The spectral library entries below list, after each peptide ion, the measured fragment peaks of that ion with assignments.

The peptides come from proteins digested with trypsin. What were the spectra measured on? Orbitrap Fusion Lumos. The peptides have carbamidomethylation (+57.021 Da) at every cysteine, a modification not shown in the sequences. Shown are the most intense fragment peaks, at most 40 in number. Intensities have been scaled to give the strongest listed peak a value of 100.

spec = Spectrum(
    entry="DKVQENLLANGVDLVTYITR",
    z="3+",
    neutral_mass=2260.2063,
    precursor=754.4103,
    msms={129.102: 5, 172.071: (3, "NG internal"), 175.119: (8, "y_1"), 186.087: (4, "AN internal"), 201.123: (6, "VT internal"), 226.118: (6, "b_2-H2O"), 243.108: (3, "ANG internal"), 244.129: (4, "b_2"), 259.139: (3, "y_2-NH3"), 271.140: (3, "NGV internal"), 272.124: (3, "GVD internal"), 276.166: (6, "y_2"), 297.154: 4, 343.197: (5, "b_3"), 386.171: 4, 389.250: (7, "y_3"), 471.254: (4, "b_4"), 552.314: (19, "y_4"), 600.300: (3, "b_5"), 653.361: (70, "y_5"), 697.307: (4, "b_6-NH3"), 714.339: (7, "b_6"), 752.428: (53, "y_6"), 799.430: (4, "a_7"), 810.401: (9, "b_7-NH3"), 827.424: (21, "b_7"), 865.514: (27, "y_7"), 912.498: 3, 923.477: (7, "b_8-NH3"), 940.505: (15, "b_8"), 962.522: (4, "y_8-H2O"), 980.539: (100, "y_8"), 994.523: (3, "b_9-NH3"), 1011.547: (14, "b_9"), 1079.606: (10, "y_9"), 1136.631: (14, "y_10"), 1182.607: (30, "b_11"), 1250.673: (11, "y_11"), 1321.713: (9, "y_12"), 1396.714: (8, "b_13")}
)
Probability correct: 0.98